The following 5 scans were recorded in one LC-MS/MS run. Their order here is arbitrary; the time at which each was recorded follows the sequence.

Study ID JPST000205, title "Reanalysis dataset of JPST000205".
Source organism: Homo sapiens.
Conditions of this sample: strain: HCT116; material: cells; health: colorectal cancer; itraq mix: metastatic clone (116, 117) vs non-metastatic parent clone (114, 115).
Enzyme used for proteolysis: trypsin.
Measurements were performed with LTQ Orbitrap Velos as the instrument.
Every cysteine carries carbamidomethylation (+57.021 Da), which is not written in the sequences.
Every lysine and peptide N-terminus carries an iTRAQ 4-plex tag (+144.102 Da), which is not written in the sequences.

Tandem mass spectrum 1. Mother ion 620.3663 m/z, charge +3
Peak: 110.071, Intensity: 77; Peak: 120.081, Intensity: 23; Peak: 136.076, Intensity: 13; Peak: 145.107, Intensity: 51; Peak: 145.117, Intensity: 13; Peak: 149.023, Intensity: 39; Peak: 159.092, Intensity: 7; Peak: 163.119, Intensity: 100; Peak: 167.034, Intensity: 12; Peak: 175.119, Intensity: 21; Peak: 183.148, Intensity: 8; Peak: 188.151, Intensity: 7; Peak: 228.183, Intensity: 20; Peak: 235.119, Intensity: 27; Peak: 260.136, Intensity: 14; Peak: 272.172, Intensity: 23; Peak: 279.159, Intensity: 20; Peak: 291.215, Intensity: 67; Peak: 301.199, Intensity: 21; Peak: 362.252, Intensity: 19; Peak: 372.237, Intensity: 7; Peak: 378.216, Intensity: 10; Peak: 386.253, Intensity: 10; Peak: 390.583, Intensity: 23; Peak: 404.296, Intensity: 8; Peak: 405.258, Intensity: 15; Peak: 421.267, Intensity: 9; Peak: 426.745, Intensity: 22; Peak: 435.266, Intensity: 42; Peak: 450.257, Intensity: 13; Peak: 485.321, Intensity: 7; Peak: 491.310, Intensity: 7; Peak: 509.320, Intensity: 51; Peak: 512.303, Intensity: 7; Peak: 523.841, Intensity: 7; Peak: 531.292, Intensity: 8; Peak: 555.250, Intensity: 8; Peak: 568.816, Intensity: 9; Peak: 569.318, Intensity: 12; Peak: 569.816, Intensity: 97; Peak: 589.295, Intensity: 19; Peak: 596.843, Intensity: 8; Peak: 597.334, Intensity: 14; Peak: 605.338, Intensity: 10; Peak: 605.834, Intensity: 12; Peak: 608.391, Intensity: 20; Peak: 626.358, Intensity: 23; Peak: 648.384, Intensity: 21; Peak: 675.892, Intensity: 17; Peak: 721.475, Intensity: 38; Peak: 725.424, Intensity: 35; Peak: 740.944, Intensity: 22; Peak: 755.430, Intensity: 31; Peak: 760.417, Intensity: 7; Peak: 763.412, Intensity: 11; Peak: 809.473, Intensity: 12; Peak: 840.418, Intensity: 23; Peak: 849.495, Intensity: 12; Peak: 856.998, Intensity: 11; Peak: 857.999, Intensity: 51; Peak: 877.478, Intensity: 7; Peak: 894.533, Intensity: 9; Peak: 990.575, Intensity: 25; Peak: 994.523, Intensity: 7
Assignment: PHAFKPGDLVFAK (0.99)
Ion assignments:
110.071,imm H
120.081,imm F
291.215,y1
362.252,y2
435.266,b5 2+
450.257,b3
491.310,y3-H2O
509.320,y3
512.303,b7 2+
569.816,b8 2+
608.391,y4
626.358,b9 2+
675.892,b10 2+
721.475,y5
740.944,y11 2+
809.473,y12 2+
990.575,y8
RT: 64.3 min

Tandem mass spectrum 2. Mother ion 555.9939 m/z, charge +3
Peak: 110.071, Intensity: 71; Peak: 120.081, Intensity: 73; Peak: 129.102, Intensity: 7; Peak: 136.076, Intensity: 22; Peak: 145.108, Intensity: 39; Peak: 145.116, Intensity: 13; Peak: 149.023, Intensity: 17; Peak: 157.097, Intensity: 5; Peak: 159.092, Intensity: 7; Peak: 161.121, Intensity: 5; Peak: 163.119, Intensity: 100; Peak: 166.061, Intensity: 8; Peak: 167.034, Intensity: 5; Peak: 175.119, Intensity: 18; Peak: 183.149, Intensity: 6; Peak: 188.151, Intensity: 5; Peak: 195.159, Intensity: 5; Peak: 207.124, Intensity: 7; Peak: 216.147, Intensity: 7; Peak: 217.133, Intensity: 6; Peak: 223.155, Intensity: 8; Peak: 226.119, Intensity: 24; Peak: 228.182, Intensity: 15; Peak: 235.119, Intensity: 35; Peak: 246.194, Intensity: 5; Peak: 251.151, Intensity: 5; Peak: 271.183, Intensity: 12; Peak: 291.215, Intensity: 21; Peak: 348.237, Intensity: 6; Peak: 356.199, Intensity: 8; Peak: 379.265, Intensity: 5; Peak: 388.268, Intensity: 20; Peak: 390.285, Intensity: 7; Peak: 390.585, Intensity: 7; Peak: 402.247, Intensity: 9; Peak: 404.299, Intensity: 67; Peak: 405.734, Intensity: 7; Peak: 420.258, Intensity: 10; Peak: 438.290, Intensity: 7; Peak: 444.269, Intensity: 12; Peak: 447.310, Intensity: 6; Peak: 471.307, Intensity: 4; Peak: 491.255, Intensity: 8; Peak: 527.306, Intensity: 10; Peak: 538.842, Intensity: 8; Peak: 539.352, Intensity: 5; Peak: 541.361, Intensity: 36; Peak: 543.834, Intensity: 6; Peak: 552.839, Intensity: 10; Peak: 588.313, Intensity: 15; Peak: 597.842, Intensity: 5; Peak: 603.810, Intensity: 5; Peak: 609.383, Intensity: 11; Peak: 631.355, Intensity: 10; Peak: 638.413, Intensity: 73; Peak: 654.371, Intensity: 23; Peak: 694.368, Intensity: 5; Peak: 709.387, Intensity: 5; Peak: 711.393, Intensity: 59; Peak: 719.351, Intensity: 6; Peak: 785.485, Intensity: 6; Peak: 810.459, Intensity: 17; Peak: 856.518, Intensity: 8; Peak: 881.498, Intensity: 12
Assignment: ANPQVGVAFPHIK (0.99)
Ion assignments:
110.071,imm H
120.081,imm F
129.102,internal-VG-CO
157.097,internal-VG
188.151,a1
207.124,internal-PH-CO
216.147,b1
223.155,internal-HI-CO
226.119,internal-PQ
235.119,internal-PH
251.151,internal-HI
271.183,y3 2+
291.215,y1
404.299,y2
541.361,y3
638.413,y4
654.371,b5
694.368,b6-NH3
711.393,b6
785.485,y5
810.459,b7
856.518,y6
881.498,b8
RT: 64.3 min

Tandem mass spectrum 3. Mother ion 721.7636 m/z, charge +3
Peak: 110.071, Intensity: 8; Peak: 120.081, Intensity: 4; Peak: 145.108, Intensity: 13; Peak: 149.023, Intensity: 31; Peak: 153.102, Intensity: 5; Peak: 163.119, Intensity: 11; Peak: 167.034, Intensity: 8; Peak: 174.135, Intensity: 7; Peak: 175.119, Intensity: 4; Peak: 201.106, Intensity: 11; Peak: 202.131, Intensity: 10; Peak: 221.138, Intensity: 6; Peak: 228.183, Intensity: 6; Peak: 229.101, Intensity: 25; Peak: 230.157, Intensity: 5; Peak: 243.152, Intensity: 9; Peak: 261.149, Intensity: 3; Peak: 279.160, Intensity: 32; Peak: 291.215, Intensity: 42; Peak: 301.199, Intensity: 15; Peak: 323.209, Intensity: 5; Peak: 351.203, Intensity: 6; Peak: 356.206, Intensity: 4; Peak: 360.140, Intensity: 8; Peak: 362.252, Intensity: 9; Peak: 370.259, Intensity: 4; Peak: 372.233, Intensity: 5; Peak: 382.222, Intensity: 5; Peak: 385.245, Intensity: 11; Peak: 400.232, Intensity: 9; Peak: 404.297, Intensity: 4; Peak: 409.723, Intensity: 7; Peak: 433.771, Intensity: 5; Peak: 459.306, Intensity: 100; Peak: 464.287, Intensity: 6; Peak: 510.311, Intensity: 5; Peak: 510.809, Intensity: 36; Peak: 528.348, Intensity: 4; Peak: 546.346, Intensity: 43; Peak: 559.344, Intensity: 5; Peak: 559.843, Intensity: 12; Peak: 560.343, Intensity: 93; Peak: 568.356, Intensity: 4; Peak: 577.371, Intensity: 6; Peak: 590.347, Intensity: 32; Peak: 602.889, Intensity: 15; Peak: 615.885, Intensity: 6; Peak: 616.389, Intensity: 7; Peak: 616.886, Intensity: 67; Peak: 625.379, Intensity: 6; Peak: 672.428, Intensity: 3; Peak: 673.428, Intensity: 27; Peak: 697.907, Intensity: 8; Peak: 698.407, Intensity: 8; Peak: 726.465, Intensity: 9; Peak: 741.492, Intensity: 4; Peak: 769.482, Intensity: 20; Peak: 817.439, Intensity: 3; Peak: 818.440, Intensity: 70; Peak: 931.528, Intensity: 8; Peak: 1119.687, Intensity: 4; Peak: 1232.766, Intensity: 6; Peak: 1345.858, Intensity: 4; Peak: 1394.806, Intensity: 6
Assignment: GPTPKPPGVILPMMPAK (0.99)
Ion assignments:
145.108,whole tag
174.135,a1
201.106,internal-PM-CO
202.131,b1
229.101,internal-PM
230.157,y3 2+
291.215,y1
351.203,internal-PPGV
360.140,internal-PMM
362.252,y2
370.259,internal-PK
372.233,a3
382.222,b3-H2O
385.245,b5 2+
400.232,b3
409.723,y6 2+
433.771,b6 2+
459.306,y3
464.287,internal-PPGVI
510.809,b8 2+
560.343,b9 2+
568.356,internal-PTPK
577.371,internal-PPGVIL
590.347,y4
616.886,b10 2+
673.428,b11 2+
697.907,y12 2+
698.407,y12 2+ isotope
741.492,a5
769.482,b5
818.440,y6
931.528,y7
1119.687,b9
1232.766,b10
1345.858,b11
1394.806,y12
RT: 78.0 min

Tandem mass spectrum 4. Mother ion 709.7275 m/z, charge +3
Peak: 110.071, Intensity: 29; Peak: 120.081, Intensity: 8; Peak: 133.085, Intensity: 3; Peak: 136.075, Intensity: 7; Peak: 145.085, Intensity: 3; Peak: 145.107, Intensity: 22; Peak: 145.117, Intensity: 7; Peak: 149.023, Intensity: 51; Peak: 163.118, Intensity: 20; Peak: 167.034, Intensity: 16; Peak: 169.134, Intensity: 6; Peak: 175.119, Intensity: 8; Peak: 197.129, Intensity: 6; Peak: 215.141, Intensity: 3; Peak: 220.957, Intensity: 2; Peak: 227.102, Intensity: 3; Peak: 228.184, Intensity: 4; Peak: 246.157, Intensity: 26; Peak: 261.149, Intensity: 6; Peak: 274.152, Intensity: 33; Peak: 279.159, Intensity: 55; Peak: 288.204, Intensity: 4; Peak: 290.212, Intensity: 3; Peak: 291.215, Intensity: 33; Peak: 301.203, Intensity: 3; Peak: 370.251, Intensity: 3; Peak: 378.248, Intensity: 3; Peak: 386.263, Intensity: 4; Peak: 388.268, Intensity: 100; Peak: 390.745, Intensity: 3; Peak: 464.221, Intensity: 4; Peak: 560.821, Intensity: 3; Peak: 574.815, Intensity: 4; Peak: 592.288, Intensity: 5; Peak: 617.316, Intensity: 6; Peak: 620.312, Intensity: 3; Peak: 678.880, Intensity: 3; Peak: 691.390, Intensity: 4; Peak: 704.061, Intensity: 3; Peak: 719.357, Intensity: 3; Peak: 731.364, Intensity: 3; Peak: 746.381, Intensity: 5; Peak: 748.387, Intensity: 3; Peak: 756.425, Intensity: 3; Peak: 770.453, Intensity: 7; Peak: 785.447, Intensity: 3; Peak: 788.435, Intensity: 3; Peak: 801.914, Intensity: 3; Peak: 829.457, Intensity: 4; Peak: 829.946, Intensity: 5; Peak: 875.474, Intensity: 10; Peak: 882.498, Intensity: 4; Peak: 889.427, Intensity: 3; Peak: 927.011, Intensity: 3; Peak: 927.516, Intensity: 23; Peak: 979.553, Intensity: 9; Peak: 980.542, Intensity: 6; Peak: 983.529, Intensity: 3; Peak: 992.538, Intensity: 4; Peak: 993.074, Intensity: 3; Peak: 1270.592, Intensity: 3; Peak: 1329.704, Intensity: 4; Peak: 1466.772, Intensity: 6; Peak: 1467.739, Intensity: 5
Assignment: EPVFEFVRPPPYHPK (0.99)
Ion assignments:
110.071,imm H
120.081,imm F
136.075,imm Y
169.134,internal-PV-CO
197.129,internal-PV
246.157,a1
274.152,b1
291.215,y1
388.268,y2
574.815,b8 2+
592.288,internal-PPPYH
620.312,internal-PVFEF
691.390,y10 2+
704.061,parent-NH3 3+
746.381,b5
785.447,y5
801.914,b12 2+
829.457,y12 2+
882.498,y6
927.516,y14 2+
979.553,y7
992.538,b7
RT: 77.3 min

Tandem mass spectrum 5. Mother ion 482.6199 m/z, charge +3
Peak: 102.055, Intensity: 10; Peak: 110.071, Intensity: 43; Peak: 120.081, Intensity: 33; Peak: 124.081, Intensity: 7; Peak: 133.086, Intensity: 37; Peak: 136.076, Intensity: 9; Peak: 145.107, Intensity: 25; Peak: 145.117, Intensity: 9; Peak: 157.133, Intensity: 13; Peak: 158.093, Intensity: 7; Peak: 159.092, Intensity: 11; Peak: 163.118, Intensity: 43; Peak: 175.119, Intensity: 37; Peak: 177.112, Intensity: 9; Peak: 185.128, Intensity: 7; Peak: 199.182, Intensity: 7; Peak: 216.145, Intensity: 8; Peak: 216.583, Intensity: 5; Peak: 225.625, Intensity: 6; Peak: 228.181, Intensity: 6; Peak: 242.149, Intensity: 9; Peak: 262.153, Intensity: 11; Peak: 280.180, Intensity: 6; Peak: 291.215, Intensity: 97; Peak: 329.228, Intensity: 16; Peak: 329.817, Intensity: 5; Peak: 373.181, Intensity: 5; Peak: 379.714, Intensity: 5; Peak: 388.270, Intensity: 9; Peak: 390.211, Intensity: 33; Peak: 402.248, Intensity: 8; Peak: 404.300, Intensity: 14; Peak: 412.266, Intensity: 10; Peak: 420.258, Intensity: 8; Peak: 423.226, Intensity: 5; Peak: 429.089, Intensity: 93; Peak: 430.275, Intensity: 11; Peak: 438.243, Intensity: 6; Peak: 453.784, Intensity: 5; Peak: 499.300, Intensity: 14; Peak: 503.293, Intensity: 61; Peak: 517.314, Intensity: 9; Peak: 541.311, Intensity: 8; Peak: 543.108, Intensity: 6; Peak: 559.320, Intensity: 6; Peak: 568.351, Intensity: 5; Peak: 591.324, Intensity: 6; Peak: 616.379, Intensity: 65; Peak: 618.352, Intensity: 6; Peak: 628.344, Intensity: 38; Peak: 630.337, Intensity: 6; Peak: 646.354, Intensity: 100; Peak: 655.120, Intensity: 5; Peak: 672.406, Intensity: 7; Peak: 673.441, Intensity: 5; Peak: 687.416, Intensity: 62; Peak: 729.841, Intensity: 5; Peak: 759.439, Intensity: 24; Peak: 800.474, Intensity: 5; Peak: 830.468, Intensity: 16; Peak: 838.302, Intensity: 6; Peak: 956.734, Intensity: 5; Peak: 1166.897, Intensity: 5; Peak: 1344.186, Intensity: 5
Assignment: ALTSEIALLQSR (0.99)
Ion assignments:
102.055,imm E
157.133,internal-IA-CO
158.093,y1-NH3
175.119,y1
185.128,internal-IA
216.145,b1
242.149,internal-LQ
262.153,y2
329.228,b2
373.181,y3-NH3
390.211,y3
412.266,b3-H2O
430.275,b3
499.300,b4-H2O
503.293,y4
517.314,b4
559.320,y10 2+
616.379,y5
628.344,b5-H2O
646.354,b5
687.416,y6
759.439,b6
830.468,b7
RT: 87.9 min